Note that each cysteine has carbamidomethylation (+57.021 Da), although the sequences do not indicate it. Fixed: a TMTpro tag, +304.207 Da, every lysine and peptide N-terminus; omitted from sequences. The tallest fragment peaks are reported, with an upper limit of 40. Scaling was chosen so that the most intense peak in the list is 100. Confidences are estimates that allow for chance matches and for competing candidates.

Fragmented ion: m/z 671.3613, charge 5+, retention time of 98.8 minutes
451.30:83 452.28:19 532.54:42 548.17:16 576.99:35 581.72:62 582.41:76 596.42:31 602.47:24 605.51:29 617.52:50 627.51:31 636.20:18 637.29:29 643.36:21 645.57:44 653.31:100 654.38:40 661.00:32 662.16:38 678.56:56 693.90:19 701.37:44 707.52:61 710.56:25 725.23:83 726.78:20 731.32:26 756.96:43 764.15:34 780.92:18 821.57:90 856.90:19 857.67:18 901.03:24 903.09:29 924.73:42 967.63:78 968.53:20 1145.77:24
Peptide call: VDIDDHTDLAIEYEVSAVPTVLAMK
Reliability: fairly high, 90%
Molecular formula: C137[13C]14H244N30[15N]4O48S; Mass error: -2.0 ppm; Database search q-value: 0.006; Protein: Thioredoxin, mitochondrial (TXN2, Q99757); Residues: 116-140; Taxon: Homo sapiens; Precursor neutral mass: 3351.770 Da; Order taken from the database: V1-I11, A17-V18, P19-L22
Ions assigned: 451.30 -> y1 | 452.28 -> y1 isotope | 532.54 -> y7++ | 582.41 -> y2 | 617.52 -> y9++ | 653.31 -> y3 | 654.38 -> y3 isotope | 661.00 -> y10++ | 710.56 -> y11++ | 756.96 -> b11++ | 821.57 -> b12++ | 856.90 -> y13++ | 903.09 -> b13++ | 967.63 -> b14++ | 1145.77 -> b18++ or y8-NH3

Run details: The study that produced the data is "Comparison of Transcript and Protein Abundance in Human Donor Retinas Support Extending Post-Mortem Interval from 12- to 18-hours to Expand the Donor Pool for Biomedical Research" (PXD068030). Taxonomy: Homo sapiens. Sample details: material: retina (macular punch inferior to fovea); mixed in multiplex: post-mortem interval 12 h and 18 h, 7 donors; fraction: high pH fraction 26% acetonitrile. For digestion, trypsin was used. Precursors were fragmented using CID; instrument: Orbitrap Eclipse. Fragments were measured at unit resolution, so match them within 0.5 m/z.